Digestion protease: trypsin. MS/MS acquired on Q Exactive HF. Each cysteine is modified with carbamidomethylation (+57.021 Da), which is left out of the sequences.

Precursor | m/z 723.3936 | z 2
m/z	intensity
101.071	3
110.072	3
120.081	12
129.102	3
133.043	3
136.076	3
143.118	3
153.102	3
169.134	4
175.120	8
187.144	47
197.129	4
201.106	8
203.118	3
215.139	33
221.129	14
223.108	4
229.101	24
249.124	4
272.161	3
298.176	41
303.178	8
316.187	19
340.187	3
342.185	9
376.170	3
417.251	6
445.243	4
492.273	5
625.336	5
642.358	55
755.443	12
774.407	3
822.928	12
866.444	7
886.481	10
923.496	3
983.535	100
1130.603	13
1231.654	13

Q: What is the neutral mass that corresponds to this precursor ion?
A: Neutral mass: 1444.773 Da; formula: (m/z − 1.00728) × 2.

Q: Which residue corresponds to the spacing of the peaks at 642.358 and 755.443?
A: They sit 113.085 apart, and that matches leucine or isoleucine (L/I) (residue mass 113.084).

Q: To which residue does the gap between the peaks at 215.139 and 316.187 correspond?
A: Gap of 101.048 observed, consistent with residue mass 101.048 for threonine (T).

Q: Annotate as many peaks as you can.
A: {"175.12": "y(1) +R", "303.18": "y(3) +AG", "642.36": "y(6) +PLE", "755.44": "y(7) +I", "886.48": "y(8) +M", "983.54": "y(9) +P", "492.27": "y(9)^2", "1130.60": "y(10) +F", "1231.65": "y(11) +T", "215.14": "b(2) +TL", "316.19": "b(3) +T", "625.34": "y(6)-17", "197.13": "b(2)-18", "298.18": "b(3)-18", "445.24": "b(4)-18", "187.14": "a(2)", "201.11": "int. PM-28", "221.13": "int. TF-28", "229.10": "int. PM", "249.12": "int. TF", "340.19": "int. PLE", "342.19": "int. PMI", "376.17": "int. FPM", "120.08": "imm. F"}

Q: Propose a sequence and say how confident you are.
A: TLTFPMIPLEAGR
ID confidence: 0.99

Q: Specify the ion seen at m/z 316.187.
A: The signal at m/z 316.187 corresponds to b(3), namely the first 3 residues (TLT), charge 1+.

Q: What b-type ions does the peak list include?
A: b2 and b3.